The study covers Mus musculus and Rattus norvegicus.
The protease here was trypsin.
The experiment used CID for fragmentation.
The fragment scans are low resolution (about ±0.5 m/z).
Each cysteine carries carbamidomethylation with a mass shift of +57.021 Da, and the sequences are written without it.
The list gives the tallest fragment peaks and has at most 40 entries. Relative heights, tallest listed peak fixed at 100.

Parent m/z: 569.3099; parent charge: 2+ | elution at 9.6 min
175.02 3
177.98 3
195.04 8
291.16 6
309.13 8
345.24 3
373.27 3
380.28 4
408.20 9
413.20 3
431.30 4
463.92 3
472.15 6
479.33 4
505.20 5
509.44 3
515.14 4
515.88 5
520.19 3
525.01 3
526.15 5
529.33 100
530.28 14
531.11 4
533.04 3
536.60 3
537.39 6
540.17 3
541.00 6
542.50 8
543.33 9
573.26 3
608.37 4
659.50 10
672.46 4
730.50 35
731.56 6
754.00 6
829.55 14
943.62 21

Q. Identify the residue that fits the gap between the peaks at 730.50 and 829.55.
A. Here the gap is 99.05, a match for valine (V) with its residue mass of 99.07.

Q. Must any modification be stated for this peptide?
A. No, there is none to report.

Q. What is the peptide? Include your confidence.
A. {"GHNVAEVQKR": "99%"}

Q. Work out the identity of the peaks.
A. 175.02 y1; 195.04 b2; 291.16 b3-H2O; 309.13 b3; 380.28 a4; 408.20 b4; 431.30 y3; 479.33 b5; 541.00 y9(2+); 608.37 b6; 659.50 y5; 730.50 y6; 731.56 y6 iso1; 829.55 y7; 943.62 y8

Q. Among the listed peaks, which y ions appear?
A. y1, y3, y5, y6, y7, y8 and y9.

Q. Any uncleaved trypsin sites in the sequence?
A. Cleavage did not occur after K9; the total is 1.